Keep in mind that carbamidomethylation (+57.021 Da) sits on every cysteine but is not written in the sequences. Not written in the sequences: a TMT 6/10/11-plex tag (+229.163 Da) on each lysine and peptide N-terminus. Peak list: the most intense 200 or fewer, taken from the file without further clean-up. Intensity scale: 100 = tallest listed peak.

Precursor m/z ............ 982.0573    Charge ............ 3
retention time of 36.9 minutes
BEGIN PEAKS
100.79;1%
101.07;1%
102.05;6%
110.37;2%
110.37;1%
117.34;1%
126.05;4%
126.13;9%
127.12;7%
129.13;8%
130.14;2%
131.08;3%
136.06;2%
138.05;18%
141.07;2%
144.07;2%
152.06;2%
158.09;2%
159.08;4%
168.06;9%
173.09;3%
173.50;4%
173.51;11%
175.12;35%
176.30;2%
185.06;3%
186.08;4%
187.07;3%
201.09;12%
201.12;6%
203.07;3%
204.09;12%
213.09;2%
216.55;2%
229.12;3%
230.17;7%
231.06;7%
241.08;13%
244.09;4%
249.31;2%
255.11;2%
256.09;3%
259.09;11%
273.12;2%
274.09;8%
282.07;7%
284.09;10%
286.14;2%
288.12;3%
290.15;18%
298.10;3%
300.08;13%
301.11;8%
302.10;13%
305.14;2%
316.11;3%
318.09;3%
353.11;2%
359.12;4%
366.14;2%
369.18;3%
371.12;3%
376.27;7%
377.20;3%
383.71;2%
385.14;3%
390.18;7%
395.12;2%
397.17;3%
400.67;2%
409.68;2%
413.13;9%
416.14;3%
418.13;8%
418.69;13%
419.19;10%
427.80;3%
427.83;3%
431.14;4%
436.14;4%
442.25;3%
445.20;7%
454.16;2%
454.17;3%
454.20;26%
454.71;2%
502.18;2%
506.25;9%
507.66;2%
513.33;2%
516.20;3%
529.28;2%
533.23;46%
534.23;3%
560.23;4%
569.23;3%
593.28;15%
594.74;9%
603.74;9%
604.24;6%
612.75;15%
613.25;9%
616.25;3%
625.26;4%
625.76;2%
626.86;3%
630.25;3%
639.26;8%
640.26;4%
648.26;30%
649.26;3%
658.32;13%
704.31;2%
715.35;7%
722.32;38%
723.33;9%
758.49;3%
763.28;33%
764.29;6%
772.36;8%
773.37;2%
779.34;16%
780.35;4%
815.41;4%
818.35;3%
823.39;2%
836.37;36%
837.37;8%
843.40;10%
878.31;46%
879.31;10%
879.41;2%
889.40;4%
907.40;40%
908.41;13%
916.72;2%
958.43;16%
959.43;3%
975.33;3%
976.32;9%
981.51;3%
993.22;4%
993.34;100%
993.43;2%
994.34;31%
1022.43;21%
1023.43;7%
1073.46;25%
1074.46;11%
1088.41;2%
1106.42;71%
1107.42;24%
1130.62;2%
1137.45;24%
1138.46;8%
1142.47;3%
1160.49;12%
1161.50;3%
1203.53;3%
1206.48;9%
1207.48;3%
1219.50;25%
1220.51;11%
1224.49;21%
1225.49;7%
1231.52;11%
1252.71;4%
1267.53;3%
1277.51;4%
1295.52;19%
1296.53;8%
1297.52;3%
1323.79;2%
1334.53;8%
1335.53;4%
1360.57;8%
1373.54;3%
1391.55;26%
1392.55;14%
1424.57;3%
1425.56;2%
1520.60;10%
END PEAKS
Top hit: M(ox)ESEGGADDSAEEGDLLDDDDNEDR [0.99]
Mods: oxidation on M1
Molecular formula: C110[13C]4H175N30[15N]O58S
Precursor error: -0.7 ppm
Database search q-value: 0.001
Source protein: Heterogeneous nuclear ribonucleoproteins C1/C2 (HNRNPC, P07910)
Residues: 251-275
Residues whose order the peaks leave open: N22-E23
Peak annotations: 175.12 = y1 | 290.15 = y2 | 533.23 = y4 | 648.26 = y5 | 763.28 = y6 | 878.31 = y7 | 993.34 = y8 | 1106.42 = y9 | 1219.50 = y10 | 1334.53 = y11 | 1391.55 = y12 | 1520.60 = y13 | 377.20 = b1 | 506.25 = b2 | 593.28 = b3 | 722.32 = b4 | 779.34 = b5 | 836.37 = b6 | 907.40 = b7 | 1022.43 = b8 | 1137.45 = b9 | 1224.49 = b10 | 1295.52 = b11 | 1424.57 = b12 | 158.09 = y1-NH3 | 273.12 = y2-NH3 | 516.20 = y4-NH3 | 630.25 = y5-H2O | 975.33 = y8-H2O | 976.32 = y8-NH3 | 1088.41 = y9-H2O | 1373.54 = y12-H2O | 442.25 = b2-CH4SO | 529.28 = b3-CH4SO | 658.32 = b4-CH4SO | 704.31 = b4-H2O | 715.35 = b5-CH4SO | 772.36 = b6-CH4SO | 818.35 = b6-H2O | 843.40 = b7-CH4SO | 889.40 = b7-H2O | 958.43 = b8-CH4SO | 1073.46 = b9-CH4SO | 1160.49 = b10-CH4SO | 1206.48 = b10-H2O | 1231.52 = b11-CH4SO | 1277.51 = b11-H2O | 1360.57 = b12-CH4SO | 879.41 = a7 | 1267.53 = a11 | 131.08 = internal-SA-CO | 141.07 = internal-SA-H2O | 159.08 = internal-SA | 173.09 = internal-AE-CO | 185.06 = internal-DS-H2O | 187.07 = internal-EG | 201.09 = internal-AE | 201.12 = internal-DL-CO | 203.07 = internal-DS | 229.12 = internal-DL | 231.06 = internal-DD | 241.08 = internal-EE-H2O | 244.09 = internal-NE | 259.09 = internal-EE | 286.14 = internal-GDL | 288.12 = internal-SAE | 298.10 = internal-EEG-H2O | 300.08 = internal-DDS-H2O | 301.11 = internal-GGAD | 302.10 = internal-ADD | 316.11 = internal-EEG | 318.09 = internal-DDS | 359.12 = internal-DNE | 431.14 = internal-EEGD | 102.05 = imm. E | 230.17 = whole tag | 126.13 = reporter | 127.12 = reporter | 129.13 = reporter | 130.14 = reporter | 534.23 = y4 13C | 649.26 = y5 13C | 723.33 = b4 13C | 764.29 = y6 13C | 780.35 = b5 13C | 837.37 = b6 13C | 879.31 = y7 13C | 908.41 = b7 13C | 959.43 = b8-CH4SO 13C | 994.34 = y8 13C | 1023.43 = b8 13C | 1074.46 = b9-CH4SO 13C | 1107.42 = y9 13C | 1138.46 = b9 13C | 1161.50 = b10-CH4SO 13C | 1207.48 = b10-H2O 13C | 1220.51 = y10 13C | 1225.49 = b10 13C | 1296.53 = b11 13C | 1297.52 = b11 13C2 | 1335.53 = y11 13C | 1392.55 = y12 13C | 1425.56 = b12 13C

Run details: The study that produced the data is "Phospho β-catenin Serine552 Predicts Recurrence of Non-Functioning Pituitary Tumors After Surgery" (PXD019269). Sample source (organism): Homo sapiens. Recorded for this sample: material: pituitary tumour tissue; clinical group: non-functioning pituitary tumour; extract: TiO2 phosphopeptide enrichment; tmt channels: non-invasive/non-recurrent (126), invasive (127, 129), recurrent (130); fraction: bRPLC fraction 9. Protein cleavage by trypsin. Recorded with HCD fragmentation (instrument: LTQ Orbitrap).